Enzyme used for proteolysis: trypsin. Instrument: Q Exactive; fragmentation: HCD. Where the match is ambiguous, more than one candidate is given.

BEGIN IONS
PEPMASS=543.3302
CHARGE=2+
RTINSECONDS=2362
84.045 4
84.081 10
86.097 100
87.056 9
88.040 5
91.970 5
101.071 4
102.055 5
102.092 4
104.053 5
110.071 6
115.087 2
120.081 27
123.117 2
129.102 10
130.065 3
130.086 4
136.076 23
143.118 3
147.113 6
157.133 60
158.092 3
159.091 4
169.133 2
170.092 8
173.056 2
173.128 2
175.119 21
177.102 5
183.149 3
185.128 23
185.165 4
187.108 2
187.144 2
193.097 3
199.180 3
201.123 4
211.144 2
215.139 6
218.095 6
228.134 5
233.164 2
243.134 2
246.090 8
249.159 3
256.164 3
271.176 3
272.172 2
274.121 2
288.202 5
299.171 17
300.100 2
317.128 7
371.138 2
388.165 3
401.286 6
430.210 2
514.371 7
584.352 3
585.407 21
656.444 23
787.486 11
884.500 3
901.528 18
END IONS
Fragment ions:
175.119  y1 +R
288.202  y2 +L
401.286  y3 +L
514.371  y4 +L
585.407  y5 +A
656.444  y6 +A
787.486  y7 +M
901.528  y8 +N
185.128  b2 +AI
299.171  b3 +N
430.210  b4 +M
158.092  y1-NH3
884.500  y8-NH3
157.133  a2
271.176  a3
218.095  internal-NM-CO
228.134  internal-IN
246.090  internal-NM
256.164  internal-AAL
274.121  internal-MAA
317.128  internal-NMA
388.165  internal-NMAA
86.097  imm(L/I)
87.056  imm(N)
104.053  imm(M)
Sequence: AINMAALLLR
Reliability: 99%
PTMs: none
Elemental formula: C48H88N14O12S
Precursor mass error: +2.9 ppm
Matched intensity: 66%
Bond coverage: 8 of 9
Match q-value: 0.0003
Order not shown by the fragments: A1-I2